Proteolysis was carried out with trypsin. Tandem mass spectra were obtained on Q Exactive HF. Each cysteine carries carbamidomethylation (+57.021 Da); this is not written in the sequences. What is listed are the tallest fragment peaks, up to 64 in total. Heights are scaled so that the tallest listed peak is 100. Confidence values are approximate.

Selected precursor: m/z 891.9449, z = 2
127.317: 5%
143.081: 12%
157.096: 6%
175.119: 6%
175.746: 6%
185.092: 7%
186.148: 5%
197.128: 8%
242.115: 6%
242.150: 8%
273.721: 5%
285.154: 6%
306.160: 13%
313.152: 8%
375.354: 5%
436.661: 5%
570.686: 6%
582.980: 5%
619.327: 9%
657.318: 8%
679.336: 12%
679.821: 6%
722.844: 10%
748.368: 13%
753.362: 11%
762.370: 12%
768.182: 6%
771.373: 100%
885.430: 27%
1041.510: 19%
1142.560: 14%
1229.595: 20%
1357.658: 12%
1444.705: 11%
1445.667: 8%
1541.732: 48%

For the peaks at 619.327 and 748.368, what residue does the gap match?
The distance between the peaks is 129.041, which fits the residue mass of glutamate (E), 129.043.

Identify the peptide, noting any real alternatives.
1. AAVPSGASTGVHEALEMR - near certain, 99%

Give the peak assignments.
{"y15^2": 771.373, "y15": 1541.732, "y7": 885.430, "y11": 1229.595, "y9": 1041.510, "y10": 1142.560, "y6": 748.368, "y2": 306.160, "b2": 143.081, "y15-H2O^2": 762.370, "y13^2": 679.336, "y13": 1357.658, "y14": 1444.705, "y14^2": 722.844, "y5": 619.327, "b3": 242.150, "VP internal": 197.128, "PSGA internal": 313.152, "PS internal": 185.092, "PSG internal": 242.115, "y1": 175.119, "GV internal": 157.096}